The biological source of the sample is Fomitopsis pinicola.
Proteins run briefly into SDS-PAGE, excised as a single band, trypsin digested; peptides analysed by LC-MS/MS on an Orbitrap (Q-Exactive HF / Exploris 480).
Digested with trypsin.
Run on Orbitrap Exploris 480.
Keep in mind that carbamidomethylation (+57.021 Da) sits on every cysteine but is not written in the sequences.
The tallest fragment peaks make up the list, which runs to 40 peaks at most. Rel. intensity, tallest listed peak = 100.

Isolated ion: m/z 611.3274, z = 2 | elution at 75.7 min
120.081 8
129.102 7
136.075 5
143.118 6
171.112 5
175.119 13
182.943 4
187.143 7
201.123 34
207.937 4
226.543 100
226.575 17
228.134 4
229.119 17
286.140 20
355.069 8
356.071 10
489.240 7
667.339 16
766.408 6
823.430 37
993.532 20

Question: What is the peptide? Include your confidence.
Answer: DLGLGVSYLER [99%]

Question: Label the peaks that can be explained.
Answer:
ion	m/z
y7	823.43
a2	201.12
b3	286.14
y9	993.53
b2	229.12
y5	667.34
y1	175.12
y6	766.41
internal LG-28	143.12
immonium Y	136.08
internal LG	171.11
internal GLG	228.13